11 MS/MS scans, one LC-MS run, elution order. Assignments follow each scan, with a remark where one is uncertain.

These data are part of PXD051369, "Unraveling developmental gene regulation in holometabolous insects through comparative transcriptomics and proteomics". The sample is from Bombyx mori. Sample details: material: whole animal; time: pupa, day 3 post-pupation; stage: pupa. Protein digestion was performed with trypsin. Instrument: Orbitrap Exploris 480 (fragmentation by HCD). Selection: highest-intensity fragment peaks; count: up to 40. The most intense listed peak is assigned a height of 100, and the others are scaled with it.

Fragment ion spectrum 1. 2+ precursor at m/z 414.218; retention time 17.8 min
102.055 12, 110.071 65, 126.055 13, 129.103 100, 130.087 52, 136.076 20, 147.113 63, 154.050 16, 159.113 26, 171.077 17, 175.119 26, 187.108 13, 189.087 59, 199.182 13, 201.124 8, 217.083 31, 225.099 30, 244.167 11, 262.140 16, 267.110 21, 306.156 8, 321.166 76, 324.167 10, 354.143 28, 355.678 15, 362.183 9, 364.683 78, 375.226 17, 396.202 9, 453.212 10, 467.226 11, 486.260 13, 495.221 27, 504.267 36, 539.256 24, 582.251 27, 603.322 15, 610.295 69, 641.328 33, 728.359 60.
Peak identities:
147.113 y1
262.140 y2
375.226 y3
504.267 y4
641.328 y5
321.166 y5++
728.359 y6
364.683 y6++
187.108 b2
324.167 b3
453.212 b4
129.103 y1-H2O
130.087 y1-NH3
486.260 y4-H2O
355.678 y6-H2O++
306.156 b3-H2O
159.113 a2
225.099 internal SH
267.110 internal HE
354.143 internal SHE
467.226 internal SHEL
495.221 internal HELD
102.055 imm(E)
110.071 imm(H)
Candidates:
#1 VSHELDK - 0.99
Mods: none | Elemental formula: C35H58N10O13 | Calculated mass: 826.4185 Da

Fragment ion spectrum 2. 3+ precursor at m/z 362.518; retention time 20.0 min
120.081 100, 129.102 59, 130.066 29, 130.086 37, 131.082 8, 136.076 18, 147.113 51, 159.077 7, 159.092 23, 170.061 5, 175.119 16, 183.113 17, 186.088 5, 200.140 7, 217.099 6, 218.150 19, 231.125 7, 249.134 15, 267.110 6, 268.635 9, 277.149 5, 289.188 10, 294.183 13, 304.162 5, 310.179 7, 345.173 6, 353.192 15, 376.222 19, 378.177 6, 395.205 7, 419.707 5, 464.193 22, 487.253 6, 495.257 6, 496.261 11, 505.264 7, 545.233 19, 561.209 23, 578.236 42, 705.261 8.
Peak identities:
147.113 y1
218.150 y2
289.188 y3
376.222 y4
505.264 y5
395.205 b3
129.102 y1-H2O
130.086 y1-NH3
200.140 y2-H2O
487.253 y5-H2O
249.134 b2-NH3
378.177 b3-NH3
159.092 imm(W)
Candidates:
#1 KHEWESAAK - 0.99
Mods: none | Elemental formula: C48H72N14O15 | Calculated mass: 1084.5302 Da

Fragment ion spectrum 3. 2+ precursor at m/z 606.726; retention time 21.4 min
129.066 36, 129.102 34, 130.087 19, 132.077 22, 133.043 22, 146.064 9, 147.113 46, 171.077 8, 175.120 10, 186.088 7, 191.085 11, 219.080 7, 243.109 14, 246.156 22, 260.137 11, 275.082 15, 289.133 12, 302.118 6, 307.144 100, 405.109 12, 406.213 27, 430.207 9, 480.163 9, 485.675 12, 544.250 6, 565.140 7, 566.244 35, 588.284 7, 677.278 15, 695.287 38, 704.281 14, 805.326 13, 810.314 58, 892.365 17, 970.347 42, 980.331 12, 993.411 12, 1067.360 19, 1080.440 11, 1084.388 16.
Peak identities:
147.113 y1
307.144 y2
406.213 y3
566.244 y4
695.287 y5
810.314 y6
970.347 y7
485.675 y7++
1084.388 y8
129.066 b2
243.109 b3
129.102 y1-H2O
130.087 y1-NH3
289.133 y2-H2O
677.278 y5-H2O
1067.360 y8-NH3
186.088 internal AN
275.082 internal NC[+57.0215]
405.109 internal C[+57.0215]DE
565.140 internal C[+57.0215]DEC[+57.0215]
133.043 imm(C(cam))
Candidates:
#1 GANC[+57.0215]DEC[+57.0215]VC[+57.0215]K - 0.99
Mods: carbamidomethylation on C4, carbamidomethylation on C7 and carbamidomethylation on C9 | Elemental formula: C44H73N15O19S3 | Calculated mass: 1211.4369 Da

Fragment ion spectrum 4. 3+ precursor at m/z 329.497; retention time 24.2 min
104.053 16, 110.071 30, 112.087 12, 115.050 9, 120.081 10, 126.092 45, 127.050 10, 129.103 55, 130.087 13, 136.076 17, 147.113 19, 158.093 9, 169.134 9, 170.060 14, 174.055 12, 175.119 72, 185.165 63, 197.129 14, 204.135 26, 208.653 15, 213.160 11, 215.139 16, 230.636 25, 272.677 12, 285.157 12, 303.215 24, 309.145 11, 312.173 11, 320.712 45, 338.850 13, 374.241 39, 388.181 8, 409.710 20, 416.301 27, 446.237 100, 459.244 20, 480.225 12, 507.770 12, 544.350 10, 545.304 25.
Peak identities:
175.119 y1
158.093 y1-NH3
197.129 b2-CH4SO
104.053 imm(M)
110.071 imm(H)
112.087 imm(R-NH3)
Candidates:
#1 LM[+15.9949]HGDELR - 0.45

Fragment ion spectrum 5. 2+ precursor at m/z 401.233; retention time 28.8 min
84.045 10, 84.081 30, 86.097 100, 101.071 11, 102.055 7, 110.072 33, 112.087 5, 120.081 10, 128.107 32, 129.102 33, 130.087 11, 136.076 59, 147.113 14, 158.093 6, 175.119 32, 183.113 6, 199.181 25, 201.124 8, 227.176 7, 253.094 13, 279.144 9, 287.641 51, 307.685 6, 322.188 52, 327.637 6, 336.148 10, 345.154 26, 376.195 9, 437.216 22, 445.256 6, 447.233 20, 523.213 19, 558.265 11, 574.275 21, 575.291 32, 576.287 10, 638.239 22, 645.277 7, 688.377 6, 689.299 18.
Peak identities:
175.119 y1
376.195 y4
447.233 y5
575.291 y6
688.377 y7
227.176 b2
158.093 y1-NH3
558.265 y6-NH3
279.144 y6-H2O++
199.181 a2
84.045 imm(Q-NH3)
86.097 imm(L/I)
101.071 imm(Q)
112.087 imm(R-NH3)
Candidates:
#1 LLQASGGR - 0.98
Mods: none | Elemental formula: C33H60N12O11 | Calculated mass: 800.4505 Da

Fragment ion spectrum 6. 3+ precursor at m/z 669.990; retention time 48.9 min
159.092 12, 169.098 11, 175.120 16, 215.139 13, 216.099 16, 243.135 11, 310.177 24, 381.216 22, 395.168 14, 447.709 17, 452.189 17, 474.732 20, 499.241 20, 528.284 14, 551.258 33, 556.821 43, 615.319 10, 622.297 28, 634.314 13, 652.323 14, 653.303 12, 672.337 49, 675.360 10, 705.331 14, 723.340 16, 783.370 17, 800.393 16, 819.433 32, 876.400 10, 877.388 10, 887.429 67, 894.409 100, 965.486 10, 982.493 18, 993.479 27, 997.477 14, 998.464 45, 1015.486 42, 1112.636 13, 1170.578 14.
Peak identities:
310.177 y2
381.216 y3
528.284 y4
615.319 y5
672.337 y6
800.393 y7
887.429 y8
1015.486 y9
395.168 b4
452.189 b5
551.258 b6
622.297 b7
723.340 b8
894.409 b10
447.709 b10++
993.479 b11
783.370 y7-NH3
997.477 y9-H2O
998.464 y9-NH3
499.241 y9-H2O++
634.314 y12-H2O++
705.331 b8-H2O
876.400 b10-H2O
877.388 b10-NH3
965.486 a11
216.099 internal TN
Candidates:
#1 ADAHGVATNGVQSQGSFAYK - 0.99
Mods: none | Elemental formula: C86H130N26O30 | Calculated mass: 2006.9446 Da

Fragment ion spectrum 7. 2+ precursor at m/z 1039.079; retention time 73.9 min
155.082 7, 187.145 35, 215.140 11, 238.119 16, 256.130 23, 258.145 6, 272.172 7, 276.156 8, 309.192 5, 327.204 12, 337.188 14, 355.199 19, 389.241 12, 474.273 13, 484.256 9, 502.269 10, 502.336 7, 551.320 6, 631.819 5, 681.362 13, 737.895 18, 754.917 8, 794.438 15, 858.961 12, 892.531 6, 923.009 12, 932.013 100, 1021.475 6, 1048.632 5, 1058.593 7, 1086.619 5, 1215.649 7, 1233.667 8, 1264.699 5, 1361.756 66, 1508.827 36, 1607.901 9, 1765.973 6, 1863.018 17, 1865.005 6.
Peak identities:
276.156 y2
389.241 y3
892.531 y8
1048.632 y9
1264.699 y11
1361.756 y12
1508.827 y13
754.917 y13++
1607.901 y14
1765.973 y16
1863.018 y17
932.013 y17++
215.140 b2
258.145 y2-H2O
923.009 y17-H2O++
551.320 b6-H2O
187.145 a2
155.082 internal PG
238.119 internal PGT-H2O
256.130 internal PGT
355.199 internal PGTV
502.269 internal PGTVF
Candidates:
#1 TLPGTVFPSERPGHVLIEK - 0.99
Mods: none | Elemental formula: C95H153N25O27 | Calculated mass: 2076.1368 Da

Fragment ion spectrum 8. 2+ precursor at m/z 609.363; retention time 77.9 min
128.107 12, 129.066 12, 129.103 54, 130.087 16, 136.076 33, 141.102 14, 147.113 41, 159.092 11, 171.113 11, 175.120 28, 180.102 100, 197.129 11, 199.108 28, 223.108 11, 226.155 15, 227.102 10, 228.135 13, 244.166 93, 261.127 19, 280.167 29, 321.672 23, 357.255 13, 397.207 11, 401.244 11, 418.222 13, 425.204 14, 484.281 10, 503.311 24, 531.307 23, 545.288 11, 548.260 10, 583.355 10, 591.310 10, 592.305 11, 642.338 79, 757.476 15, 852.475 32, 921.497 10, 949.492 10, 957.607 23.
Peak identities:
147.113 y1
244.166 y2
357.255 y3
757.476 y7
957.607 y9
261.127 b2
129.103 y1-H2O
130.087 y1-NH3
226.155 y2-H2O
197.129 b2-CH4SO
401.244 internal VTTV
Candidates:
#1 LM[+15.9949]TVTTVVLPK - 0.99
Mods: oxidation on M2 | Elemental formula: C55H100N12O16S | Calculated mass: 1216.7101 Da

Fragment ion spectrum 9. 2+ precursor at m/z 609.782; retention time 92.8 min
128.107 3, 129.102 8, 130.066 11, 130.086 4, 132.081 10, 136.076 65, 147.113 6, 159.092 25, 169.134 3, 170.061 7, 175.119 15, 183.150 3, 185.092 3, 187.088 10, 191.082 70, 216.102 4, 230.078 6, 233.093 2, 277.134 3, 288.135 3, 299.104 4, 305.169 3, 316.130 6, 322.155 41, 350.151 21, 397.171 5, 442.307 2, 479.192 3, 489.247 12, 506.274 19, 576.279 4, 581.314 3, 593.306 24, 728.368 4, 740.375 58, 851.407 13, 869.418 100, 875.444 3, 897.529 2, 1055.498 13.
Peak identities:
175.119 y1
506.274 y4
593.306 y5
740.375 y6
869.418 y7
1055.498 y8
350.151 b2
479.192 b3
489.247 y4-NH3
576.279 y5-NH3
851.407 y7-H2O
322.155 a2
185.092 internal SP
288.135 internal WE-CO
316.130 internal WE
136.076 imm(Y)
159.092 imm(W)
Candidates:
#1 YWEFSPSFR - 0.99
Mods: none | Elemental formula: C60H75N13O15 | Calculated mass: 1217.5506 Da

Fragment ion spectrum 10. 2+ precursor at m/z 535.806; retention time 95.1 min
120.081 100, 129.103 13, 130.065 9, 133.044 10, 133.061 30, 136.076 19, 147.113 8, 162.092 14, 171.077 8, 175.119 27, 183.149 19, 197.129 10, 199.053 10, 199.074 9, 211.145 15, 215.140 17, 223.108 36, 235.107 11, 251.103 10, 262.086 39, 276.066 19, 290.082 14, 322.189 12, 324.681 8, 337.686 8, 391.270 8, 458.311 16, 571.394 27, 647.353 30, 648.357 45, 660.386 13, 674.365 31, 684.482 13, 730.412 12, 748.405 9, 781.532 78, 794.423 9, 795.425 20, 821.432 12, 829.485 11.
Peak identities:
175.119 y1
458.311 y4
571.394 y5
684.482 y6
781.532 y7
391.270 y7++
290.082 b2
133.044 a1
262.086 a2
Candidates:
#1 C[+57.0215]EPLLALVR - 0.99
Mods: carbamidomethylation on C1 | Elemental formula: C47H83N13O13S | Calculated mass: 1069.5954 Da

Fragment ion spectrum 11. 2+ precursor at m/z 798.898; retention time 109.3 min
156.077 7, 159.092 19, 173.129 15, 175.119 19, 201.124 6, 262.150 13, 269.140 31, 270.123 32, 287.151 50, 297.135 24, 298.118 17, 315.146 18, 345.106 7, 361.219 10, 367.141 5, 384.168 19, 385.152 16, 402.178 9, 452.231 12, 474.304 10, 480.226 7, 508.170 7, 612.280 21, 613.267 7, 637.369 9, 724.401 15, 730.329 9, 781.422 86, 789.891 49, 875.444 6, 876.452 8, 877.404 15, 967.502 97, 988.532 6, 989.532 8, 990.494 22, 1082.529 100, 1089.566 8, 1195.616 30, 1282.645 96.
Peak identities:
175.119 y1
262.150 y2
361.219 y3
474.304 y4
637.369 y5
724.401 y6
781.422 y7
967.502 y8
1082.529 y9
1195.616 y10
1282.645 y11
315.146 b2
402.178 b3
297.135 b2-H2O
298.118 b2-NH3
384.168 b3-H2O
385.152 b3-NH3
612.280 b5-H2O
613.267 b5-NH3
287.151 a2
789.891 precursor-H2O++
173.129 internal SI-CO
201.124 internal SI
159.092 imm(W)
Candidates:
#1 QWSIDWGSYLVSR - 0.99
Mods: none | Elemental formula: C74H105N19O21 | Calculated mass: 1595.7732 Da